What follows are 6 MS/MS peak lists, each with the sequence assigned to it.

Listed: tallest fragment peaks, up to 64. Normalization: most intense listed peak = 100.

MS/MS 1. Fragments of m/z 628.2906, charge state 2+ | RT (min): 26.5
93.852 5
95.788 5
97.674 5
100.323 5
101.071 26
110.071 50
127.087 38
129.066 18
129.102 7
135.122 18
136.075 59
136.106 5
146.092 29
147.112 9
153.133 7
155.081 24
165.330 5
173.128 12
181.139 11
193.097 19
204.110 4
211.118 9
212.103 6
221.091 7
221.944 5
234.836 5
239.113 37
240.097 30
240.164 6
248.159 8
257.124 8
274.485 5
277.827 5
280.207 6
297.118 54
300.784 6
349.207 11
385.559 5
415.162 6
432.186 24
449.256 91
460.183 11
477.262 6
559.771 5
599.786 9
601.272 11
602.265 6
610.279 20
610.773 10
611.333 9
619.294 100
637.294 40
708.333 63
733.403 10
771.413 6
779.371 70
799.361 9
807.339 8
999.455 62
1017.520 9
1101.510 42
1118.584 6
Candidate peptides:
  QQGYAAC(cam)QTTK - firm, 99%
Molecular formula: C51H82N16O19S
Cleavages seen: 8 of 10
Protein match: Slit homolog 2 protein (SLIT2, O94813)
Order not shown by the fragments: G3-Y4
Interpreted peaks: 101.071: a1, 129.102: y1-18, 136.075: Imm-Y, 147.112: y1, 193.097: int GY-28, 221.091: int GY, 239.113: b2-18, 240.097: b2-17, 248.159: y2, 257.124: b2, 297.118: b3-17, 349.207: y3, 460.183: b4-17, 477.262: y4, 601.272: b6-18, 637.294: y5, 708.333: y6, 779.371: y7, 999.455: y9

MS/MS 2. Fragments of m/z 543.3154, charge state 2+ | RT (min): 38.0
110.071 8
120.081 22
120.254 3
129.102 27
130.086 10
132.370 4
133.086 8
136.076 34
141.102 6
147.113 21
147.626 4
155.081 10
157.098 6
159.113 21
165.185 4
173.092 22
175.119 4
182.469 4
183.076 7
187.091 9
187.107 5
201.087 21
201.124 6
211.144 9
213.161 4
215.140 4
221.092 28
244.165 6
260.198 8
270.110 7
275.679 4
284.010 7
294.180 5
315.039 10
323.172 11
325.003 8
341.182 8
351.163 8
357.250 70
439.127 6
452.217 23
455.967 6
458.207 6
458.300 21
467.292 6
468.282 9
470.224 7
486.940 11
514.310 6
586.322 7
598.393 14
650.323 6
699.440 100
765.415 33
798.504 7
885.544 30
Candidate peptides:
  Q(deam)ASVTLQPLK - firm, 99%
Molecular formula: C48H84N12O16
Cleavages seen: 7 of 9
Protein match: Ribonuclease P protein subunit p38 (RPP38, P78345)
Order not shown by the fragments: Q1-A2, L6-Q7
Interpreted peaks: 129.102: y1-18, 130.086: y1-17, 147.113: y1, 159.113: int SV-28, 173.092: a2, 183.076: b2-18, 187.107: int SV, 201.087: b2, 201.124: int VT, 211.144: int PL, 215.140: int TL, 260.198: y2, 270.110: b3-18, 357.250: y3, 468.282: y4-17, 470.224: b5-18, 598.393: y5, 699.440: y6, 798.504: y7, 885.544: y8

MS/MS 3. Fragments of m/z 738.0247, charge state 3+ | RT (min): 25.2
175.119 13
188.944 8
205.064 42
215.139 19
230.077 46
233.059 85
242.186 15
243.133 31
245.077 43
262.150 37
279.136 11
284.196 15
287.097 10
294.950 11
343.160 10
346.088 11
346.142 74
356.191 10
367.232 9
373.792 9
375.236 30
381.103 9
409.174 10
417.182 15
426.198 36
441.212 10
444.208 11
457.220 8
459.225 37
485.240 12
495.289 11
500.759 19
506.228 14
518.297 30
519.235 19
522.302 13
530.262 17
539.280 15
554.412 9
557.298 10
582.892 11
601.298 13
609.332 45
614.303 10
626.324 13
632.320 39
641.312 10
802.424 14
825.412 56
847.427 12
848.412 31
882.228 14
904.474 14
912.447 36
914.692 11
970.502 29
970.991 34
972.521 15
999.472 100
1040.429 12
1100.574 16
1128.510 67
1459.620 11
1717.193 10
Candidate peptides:
  (carb)-C(cam)ALLAAQANKESSSESFISR - good, 90%
Molecular formula: C91H150N28O34S
Cleavages seen: 9 of 19
Protein match: Rabankyrin-5 (ANKFY1, Q9P2R3)
Order not shown by the fragments: C1-K10, S14-E15
Interpreted peaks: 175.119: y1, 262.150: y2, 375.236: y3, 522.302: y4, 609.332: y5, 825.412: y7, 847.427: y16-18^2, 912.447: y8, 999.472: y9, 1128.510: y10

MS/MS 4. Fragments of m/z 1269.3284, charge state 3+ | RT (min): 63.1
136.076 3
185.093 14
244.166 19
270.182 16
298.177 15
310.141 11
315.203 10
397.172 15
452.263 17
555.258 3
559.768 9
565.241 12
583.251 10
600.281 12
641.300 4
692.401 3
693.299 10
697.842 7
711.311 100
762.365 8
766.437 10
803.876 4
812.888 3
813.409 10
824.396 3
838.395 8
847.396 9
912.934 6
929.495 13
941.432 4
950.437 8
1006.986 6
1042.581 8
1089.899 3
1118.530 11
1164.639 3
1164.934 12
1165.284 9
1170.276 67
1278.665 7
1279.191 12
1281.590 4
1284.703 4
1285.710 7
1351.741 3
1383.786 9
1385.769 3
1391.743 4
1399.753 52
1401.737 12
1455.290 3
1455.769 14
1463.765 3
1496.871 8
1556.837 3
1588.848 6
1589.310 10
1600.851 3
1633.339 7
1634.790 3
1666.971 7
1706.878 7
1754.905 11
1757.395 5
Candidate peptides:
  (ac)-AAIPPDSWQPPNVYLETSMGIIVLELYWKHAPK - good, 90%
Molecular formula: C180H269N41O48S
Cleavages seen: 15 of 32
Protein match: Peptidyl-prolyl cis-trans isomerase-like 1 (PPIL1, Q9Y3C6)
Order not shown by the fragments: A1-A2, P4-S7, P10-M19, G20-I21, L24-E25, W28-K29, P32-K33
Interpreted peaks: 136.076: Imm-Y, 185.093: b2, 244.166: y2, 270.182: a3, 298.177: b3, 310.141: int PPD, 315.203: y3, 397.172: int PPDS, 452.263: y4, 583.251: int PPDSW, 692.401: y11^2, 711.311: int PPDSWQ, 766.437: y6, 929.495: y7, 1042.581: y8, 1170.276: y30^3, 1284.703: y10, 1383.786: y11, 1399.753: y24^2, 1455.290: y25-17^2, 1463.765: y25^2, 1496.871: y12, 1556.837: y26^2, 1666.971: y14, 1754.905: y30^2

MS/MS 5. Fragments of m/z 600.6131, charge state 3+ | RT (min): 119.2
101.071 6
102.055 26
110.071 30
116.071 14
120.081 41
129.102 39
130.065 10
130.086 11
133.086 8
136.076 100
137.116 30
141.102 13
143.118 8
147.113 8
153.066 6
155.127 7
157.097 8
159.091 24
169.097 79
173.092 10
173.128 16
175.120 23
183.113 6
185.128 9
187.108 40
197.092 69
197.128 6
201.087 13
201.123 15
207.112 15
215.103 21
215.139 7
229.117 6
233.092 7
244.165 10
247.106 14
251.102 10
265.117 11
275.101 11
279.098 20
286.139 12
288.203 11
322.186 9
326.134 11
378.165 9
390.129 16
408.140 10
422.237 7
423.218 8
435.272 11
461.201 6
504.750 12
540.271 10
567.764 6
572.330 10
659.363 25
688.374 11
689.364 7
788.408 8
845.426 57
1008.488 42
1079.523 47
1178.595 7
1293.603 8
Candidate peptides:
  (ac)-TAEYDVAYGESHLFR - firm, 99%
Molecular formula: C81H114N20O27
Cleavages seen: 12 of 14
Protein match: Collagen alpha-1(VI) chain (COL6A1, P12109)
Order not shown by the fragments: T1-A2, E3-Y4
Interpreted peaks: 102.055: Imm-E, 110.071: Imm-H, 116.071: a1, 120.081: Imm-F, 136.076: Imm-Y, 173.092: int AE-28, 175.120: y1, 187.108: a2, 197.092: b2-18, 201.087: int AE, 215.103: b2, 251.102: int YD-28, 279.098: int YD, 286.139: int DVA, 322.186: y2, 326.134: b3-18, 378.165: int YDV, 390.129: int EYD-18, 408.140: int EYD, 423.218: y7^2, 435.272: y3, 504.750: y8^2, 540.271: y9^2, 572.330: y4, 659.363: y5, 788.408: y6, 845.426: y7, 1008.488: y8, 1079.523: y9, 1178.595: y10, 1293.603: y11

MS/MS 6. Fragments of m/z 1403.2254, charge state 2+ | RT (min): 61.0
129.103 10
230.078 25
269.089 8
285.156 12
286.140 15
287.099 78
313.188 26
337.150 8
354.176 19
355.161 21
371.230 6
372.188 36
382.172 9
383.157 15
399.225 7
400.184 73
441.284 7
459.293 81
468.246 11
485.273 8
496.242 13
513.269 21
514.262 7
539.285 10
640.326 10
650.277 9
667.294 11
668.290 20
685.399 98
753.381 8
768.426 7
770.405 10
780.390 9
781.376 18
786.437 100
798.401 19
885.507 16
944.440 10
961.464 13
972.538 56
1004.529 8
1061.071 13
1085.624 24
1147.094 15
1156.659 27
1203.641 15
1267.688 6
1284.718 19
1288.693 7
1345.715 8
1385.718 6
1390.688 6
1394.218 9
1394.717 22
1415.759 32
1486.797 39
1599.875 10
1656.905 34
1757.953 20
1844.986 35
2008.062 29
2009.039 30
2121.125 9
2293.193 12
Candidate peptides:
  DNGIIGDIYSTGLAMQALSVTPEPSKK - firm, 99%
Molecular formula: C122H201N31O42S
Cleavages seen: 20 of 26
Protein match: Cobalamin binding intrinsic factor (CBLIF, P27352)
Order not shown by the fragments: G6-D7, T21-E23, P24-K27
Interpreted peaks: 129.103: y1-18, 230.078: b2, 269.089: b3-18, 285.156: int NGI, 286.140: int IGD, 287.099: b3, 313.188: int QAL, 371.230: int ALSV, 372.188: a4, 382.172: b4-18, 383.157: b4-17, 399.225: int IIGD, 400.184: b4, 441.284: y4-18, 459.293: y4, 485.273: a5, 496.242: b5-17, 513.269: b5, 539.285: int PEPSK, 668.290: b7-17, 768.426: y7-18, 770.405: a8, 780.390: b8-18, 781.376: b8-17, 786.437: y7, 798.401: b8, 885.507: y8, 944.440: b9-17, 961.464: b9, 972.538: y9, 1004.529: y19^2, 1061.071: y20^2, 1085.624: y10, 1147.094: y22^2, 1156.659: y11, 1203.641: y23^2, 1267.688: y12-17, 1284.718: y12, 1288.693: y25^2, 1345.715: y26^2, 1390.688: b14, 1394.218: p-18^2, 1394.717: p-17^2, 1415.759: y13, 1486.797: y14, 1599.875: y15, 1656.905: y16, 1757.953: y17, 1844.986: y18, 2008.062: y19, 2121.125: y20, 2293.193: y22

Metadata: Biological source: Homo sapiens. Digestion was done with trypsin. The experiment used HCD for fragmentation.